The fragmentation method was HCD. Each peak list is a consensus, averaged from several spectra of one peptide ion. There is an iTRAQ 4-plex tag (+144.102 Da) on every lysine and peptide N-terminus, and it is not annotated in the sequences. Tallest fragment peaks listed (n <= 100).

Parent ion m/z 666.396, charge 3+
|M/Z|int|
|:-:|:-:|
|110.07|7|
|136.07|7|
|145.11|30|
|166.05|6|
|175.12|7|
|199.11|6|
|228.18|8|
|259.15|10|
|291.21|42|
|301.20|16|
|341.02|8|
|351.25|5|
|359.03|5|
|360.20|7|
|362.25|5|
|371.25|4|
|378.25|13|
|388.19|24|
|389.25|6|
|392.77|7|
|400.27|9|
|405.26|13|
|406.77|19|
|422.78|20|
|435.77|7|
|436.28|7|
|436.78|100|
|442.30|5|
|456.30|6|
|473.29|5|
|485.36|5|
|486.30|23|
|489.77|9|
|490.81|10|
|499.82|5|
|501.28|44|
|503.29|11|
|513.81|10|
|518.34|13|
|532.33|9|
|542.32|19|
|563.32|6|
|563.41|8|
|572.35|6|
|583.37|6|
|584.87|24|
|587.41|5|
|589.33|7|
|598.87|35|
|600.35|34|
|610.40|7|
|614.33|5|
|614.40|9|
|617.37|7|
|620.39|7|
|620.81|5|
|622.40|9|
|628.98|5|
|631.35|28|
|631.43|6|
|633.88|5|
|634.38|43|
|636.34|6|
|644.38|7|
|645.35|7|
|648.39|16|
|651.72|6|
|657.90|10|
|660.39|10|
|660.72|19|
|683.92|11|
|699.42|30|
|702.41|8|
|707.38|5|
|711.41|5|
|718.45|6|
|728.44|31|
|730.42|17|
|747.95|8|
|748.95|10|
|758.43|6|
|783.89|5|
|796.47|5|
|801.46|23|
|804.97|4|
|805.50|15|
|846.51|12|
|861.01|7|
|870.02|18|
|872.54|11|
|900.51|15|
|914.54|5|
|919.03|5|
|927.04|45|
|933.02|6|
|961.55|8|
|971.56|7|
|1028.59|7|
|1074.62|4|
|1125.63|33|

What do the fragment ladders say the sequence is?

Neutral mass 1996.166 Da (precursor m/z 666.396, 3+).

From the C-terminus, the y series, with water plus one proton (19.018) as its origin:
y1 175.12: +156.10 = R
y3 389.25: +214.13 = a mass that would fit L/I + T
y4 503.29: +114.04 = N
y5 631.35: +128.06 = Q
y6 730.42: +99.07 = V
y7 801.46: +71.04 = A
y8 914.54: +113.08 = L/I
y9 971.56: +57.02 = G
y10 1028.59: +57.03 = G
y11 1125.63: +97.04 = P
Last y ion to whole peptide (MH+): 871.54 = an unresolved gap

Take a proton (1.007) as the start and read the b series from the N-terminus:
b1 259.15: +258.14 = N with the terminal +144.10
b2 388.19: +129.04 = E
b3 501.28: +113.09 = L/I
b4 600.35: +99.07 = V
b5 872.54: +272.19 = K(+144.10)

That gives NELVKPGGLAVQN<214.13>R; these steps do not settle the rest. Each L may be isoleucine.

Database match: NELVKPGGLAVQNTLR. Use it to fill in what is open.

- TL: calculated 214.132, observed 214.13
The peptide's calculated mass is 1996.167 Da.

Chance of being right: 99%
Labelled peaks: whole tag = 145.11, y1+ = 175.12, b1+ = 259.15, a2+ = 360.20, b2+ = 388.19, y3+ = 389.25, b5++ = 436.78, a3+ = 473.29, internal LVK = 485.36, b3+ = 501.28, y4+ = 503.29, b7++ = 513.81, b8++ = 542.32, y11++ = 563.32, a4+ = 572.35, b9++ = 598.87, b4+ = 600.35, y5-NH3+ = 614.33, internal ELVK = 614.40, y5+ = 631.35, b10++ = 634.38, precursor-H2O+++ = 660.39, precursor-NH3+++ = 660.72, b11++ = 683.92, y12++ = 699.42, y6+ = 730.42, b12++ = 747.95, y13++ = 748.95, y7+ = 801.46, b13++ = 804.97, y14++ = 805.50, y15-H2O++ = 861.01, y15++ = 870.02, b5+ = 872.54, y8+ = 914.54, y9+ = 971.56, y10+ = 1028.59, y11+ = 1125.63